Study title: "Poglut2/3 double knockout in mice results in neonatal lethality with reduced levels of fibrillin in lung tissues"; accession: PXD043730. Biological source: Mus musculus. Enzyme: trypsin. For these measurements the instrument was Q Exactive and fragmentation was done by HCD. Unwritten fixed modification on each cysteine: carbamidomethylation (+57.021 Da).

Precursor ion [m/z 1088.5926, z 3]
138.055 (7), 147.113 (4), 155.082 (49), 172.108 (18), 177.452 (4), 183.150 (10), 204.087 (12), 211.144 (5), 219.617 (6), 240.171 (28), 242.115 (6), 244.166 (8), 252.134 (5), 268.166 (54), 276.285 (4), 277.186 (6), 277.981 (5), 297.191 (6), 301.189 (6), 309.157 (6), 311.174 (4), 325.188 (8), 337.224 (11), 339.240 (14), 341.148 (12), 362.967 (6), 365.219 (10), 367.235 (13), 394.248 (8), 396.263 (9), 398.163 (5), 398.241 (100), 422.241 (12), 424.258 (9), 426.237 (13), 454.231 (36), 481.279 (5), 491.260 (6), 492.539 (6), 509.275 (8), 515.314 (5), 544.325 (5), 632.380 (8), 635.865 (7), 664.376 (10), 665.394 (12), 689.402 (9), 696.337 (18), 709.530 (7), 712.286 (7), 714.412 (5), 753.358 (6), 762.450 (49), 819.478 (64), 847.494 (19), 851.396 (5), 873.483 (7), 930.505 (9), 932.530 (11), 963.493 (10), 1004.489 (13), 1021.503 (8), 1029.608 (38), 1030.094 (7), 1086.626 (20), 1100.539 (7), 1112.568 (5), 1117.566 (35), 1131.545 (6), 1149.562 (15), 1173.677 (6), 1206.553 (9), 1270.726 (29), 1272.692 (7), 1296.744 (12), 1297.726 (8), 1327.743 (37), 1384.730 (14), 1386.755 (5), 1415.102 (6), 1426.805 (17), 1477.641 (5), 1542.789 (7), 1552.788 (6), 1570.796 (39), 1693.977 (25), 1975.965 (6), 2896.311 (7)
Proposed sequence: GEPGIPGDQGLQGPPGIPGIVGPSGPIGPPGIPGPK
How sure: high, 99%
Monoisotopic mass: 3262.7350 Da; Precursor mass error: +6.4 ppm; Backbone bonds with an ion: 20 of 35; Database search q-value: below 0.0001; Protein match: Collagen alpha-1(VIII) chain (Col8a1, Q00780); Location: 484-519; Taxon: Mus musculus; Precursor neutral mass: 3262.756 Da
Matched peaks: y4 (398.241), y9 (819.478), PGI internal (268.166), y8 (762.450), PG internal (155.082), b17 (1570.796), y11 (1029.608), y15 (1327.743), b5 (454.231), y14 (1270.726), y19 (1693.977), y12 (1086.626), y19 2+ (847.494), y16 (1426.805), b12 (1149.562), a5 (426.237), PGIV internal (367.235), b11-NH3 (1004.489), PGIPG internal (422.241), y7 (665.394), b4 (341.148), y21 2+ (932.530), y15 2+ (664.376), IP-CO internal (183.150), PGIP internal (365.219), PGIVG internal (424.258), PSGPIG internal (509.275), b11 (1021.503), y2 (244.166), GIPG internal (325.188), y14 2+ (635.865), y3 (301.189), b12-H2O (1131.545), GPS internal (242.115), b17-H2O (1552.788), y13 (1173.677), GPPG internal (309.157), GPP internal (252.134), IP internal (211.144), b9 (851.396), y11 2+ (515.314), y1 (147.113)